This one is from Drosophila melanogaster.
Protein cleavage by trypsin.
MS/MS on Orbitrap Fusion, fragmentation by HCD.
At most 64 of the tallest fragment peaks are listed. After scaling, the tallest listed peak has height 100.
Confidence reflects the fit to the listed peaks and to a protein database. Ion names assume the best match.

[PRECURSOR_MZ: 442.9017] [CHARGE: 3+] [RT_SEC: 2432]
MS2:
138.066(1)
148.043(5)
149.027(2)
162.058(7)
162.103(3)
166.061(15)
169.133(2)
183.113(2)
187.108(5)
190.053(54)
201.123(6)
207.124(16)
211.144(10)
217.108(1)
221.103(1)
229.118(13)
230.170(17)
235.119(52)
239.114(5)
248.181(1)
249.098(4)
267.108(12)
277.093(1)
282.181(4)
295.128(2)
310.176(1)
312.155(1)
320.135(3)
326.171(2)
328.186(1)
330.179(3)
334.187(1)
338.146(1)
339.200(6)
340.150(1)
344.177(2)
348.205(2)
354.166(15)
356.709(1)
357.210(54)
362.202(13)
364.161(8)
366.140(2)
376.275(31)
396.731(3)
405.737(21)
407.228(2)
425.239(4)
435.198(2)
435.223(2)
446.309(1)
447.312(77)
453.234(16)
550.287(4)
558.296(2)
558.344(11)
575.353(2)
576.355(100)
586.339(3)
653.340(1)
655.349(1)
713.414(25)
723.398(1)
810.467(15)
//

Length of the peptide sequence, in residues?
Number of residues: 9.

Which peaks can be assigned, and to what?
376.275 = y1, 447.312 = y2, 576.355 = y3, 713.414 = y4, 357.210 = y4 2+, 810.467 = y5, 405.737 = y5 2+, 190.053 = b1, 558.344 = y3-H2O, 348.205 = y4-H2O 2+, 396.731 = y5-H2O 2+, 354.166 = b3-CH4SO, 453.234 = b4-CH4SO, 550.287 = b5-CH4SO, 162.058 = a1, 201.123 = int LD-CO, 207.124 = int PH-CO, 229.118 = int LD, 235.119 = int PH, 239.114 = int HE-CO, 249.098 = int HE-H2O, 267.108 = int HE, 312.155 = int DVP, 320.135 = int HEA-H2O, 328.186 = int LDV, 334.187 = int VPH, 338.146 = int HEA, 364.161 = int PHE, 425.239 = int LDVP, 435.198 = int PHEA, 230.170 = cleaved tag

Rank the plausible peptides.
[Acetyl]-M[Oxidation]LDVPHEAK[TMT6plex]
Match confidence: 0.99

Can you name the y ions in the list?
y1, y2, y3, y4 and y5.

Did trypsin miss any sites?
There are none.

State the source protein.
UTP--glucose-1-phosphate uridylyltransferase (Ugp, Q9VSW2), residues 1 to 9.

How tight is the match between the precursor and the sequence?
The m/z should be 442.9024 in theory, so the error is -1.5 ppm.